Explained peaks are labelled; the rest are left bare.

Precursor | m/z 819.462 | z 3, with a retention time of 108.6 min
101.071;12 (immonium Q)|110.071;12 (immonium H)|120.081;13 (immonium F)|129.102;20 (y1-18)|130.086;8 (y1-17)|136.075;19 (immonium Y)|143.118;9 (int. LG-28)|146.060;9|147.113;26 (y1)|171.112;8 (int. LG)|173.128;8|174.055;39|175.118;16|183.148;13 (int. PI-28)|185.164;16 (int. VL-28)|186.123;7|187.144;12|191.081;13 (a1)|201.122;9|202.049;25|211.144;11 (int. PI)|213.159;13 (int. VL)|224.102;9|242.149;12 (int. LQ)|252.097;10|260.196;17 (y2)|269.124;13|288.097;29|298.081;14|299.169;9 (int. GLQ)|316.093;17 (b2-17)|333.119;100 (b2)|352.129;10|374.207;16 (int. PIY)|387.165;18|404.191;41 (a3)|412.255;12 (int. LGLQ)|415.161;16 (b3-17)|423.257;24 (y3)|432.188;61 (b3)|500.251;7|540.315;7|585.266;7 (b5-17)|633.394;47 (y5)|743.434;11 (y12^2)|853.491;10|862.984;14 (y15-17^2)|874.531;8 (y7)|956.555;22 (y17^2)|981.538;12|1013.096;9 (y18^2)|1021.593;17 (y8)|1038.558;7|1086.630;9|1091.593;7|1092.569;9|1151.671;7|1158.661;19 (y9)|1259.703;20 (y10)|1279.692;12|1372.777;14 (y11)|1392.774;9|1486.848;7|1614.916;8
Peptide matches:
* W[+31.9898]NVLGLQGALLTHFLQPIYLK (prob. 0.90)
PTMs: dioxidation on W1 | Calculated monoisotopic mass: 2455.3628 Da | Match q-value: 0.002 | Species: Homo sapiens | Observed mass: 2455.364 Da | Order not fixed by the main ion series: W1-N2, G5-A9, L15-Q16, P17-I18

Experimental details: Organism(s): Homo sapiens. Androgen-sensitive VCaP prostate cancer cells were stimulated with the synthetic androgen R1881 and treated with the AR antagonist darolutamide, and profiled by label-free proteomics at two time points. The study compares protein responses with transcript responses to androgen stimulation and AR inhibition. Experimental condition: strain: VCaP; material: prostate cancer cell line. enzyme=trypsin. Instrument used: Q Exactive Plus. Fragmentation used: HCD.